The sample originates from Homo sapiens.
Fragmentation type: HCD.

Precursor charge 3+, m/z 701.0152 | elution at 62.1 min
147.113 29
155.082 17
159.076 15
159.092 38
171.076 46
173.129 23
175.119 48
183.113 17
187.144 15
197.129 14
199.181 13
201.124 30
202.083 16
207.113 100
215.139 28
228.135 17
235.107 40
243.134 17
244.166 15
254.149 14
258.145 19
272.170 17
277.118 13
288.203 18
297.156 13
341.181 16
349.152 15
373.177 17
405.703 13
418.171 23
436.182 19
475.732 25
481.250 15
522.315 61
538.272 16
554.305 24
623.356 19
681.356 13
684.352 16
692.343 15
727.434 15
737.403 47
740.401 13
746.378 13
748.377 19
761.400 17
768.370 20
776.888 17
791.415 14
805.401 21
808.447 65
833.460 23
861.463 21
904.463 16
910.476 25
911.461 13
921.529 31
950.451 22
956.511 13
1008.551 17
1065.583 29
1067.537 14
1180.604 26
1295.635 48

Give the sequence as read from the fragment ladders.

The precursor, m/z 701.0152 with charge state 3+, has neutral mass 2100.024 Da.

y series | from C-terminus | start H2O + H+ (19.018):
y1 175.119: +156.101 = R
y2 288.203: +113.084 = L/I
y4 522.315: +234.112 = tentatively A + Y, or F + S, or H + P, order unknown
y5 623.356: +101.041 = T
y6 737.403: +114.047 = N
y7 808.447: +71.044 = A
y8 921.529: +113.082 = L/I
y9 1008.551: +87.022 = S
y10 1065.583: +57.032 = G
y11 1180.604: +115.021 = possibly D
y12 1295.635: +115.031 = D
Step from the last y ion to MH+: 805.40 = residues left unassigned

We read the b series from the N-terminus, starting from a proton (1.007):
b2 235.107: +234.100 = tentatively A + Y, or F + S, or H + P, order unknown
b3 349.152: +114.045 = N
b4 436.182: +87.030 = S

b 436.182 plus y 1295.635 differs from the neutral mass plus two protons by 370.22 = residues left unassigned

Putting the steps together: [gap 234.100]NS[gap 370.22]D[gap 115.021]GSLANT[gap 234.112]LR. This is not a full sequence. Each L may be isoleucine.

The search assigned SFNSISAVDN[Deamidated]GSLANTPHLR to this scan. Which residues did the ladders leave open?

The gap of 234.100 is SF, calculated 234.100.
The gap of 370.22 is ISAV, calculated 370.222.
The gap of 115.021 is N[Deamidated], calculated 115.027.
The gap of 234.112 is PH, calculated 234.112.
Peptide mass: 2100.024 Da (calculated).

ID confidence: confident
Peak identities: a2+ = 207.11 | y7+ = 808.45 | y4+ = 522.32 | y1+ = 175.12 | y12+ = 1295.64 | y6+ = 737.40 | b2+ = 235.11 | y8+ = 921.53 | internal SI = 201.12 | y10+ = 1065.58 | y11+ = 1180.60 | b4-H2O+ = 418.17 | internal SI-CO = 173.13 | y15-NH3++ = 768.37 | y5+ = 623.36 | b4+ = 436.18 | internal SAV = 258.15 | y2+ = 288.20 | y9+ = 1008.55 | internal SI-H2O = 183.11 | y15++ = 776.89 | internal NS = 202.08 | internal SA = 159.08 | b3+ = 349.15 | y7-NH3+ = 791.42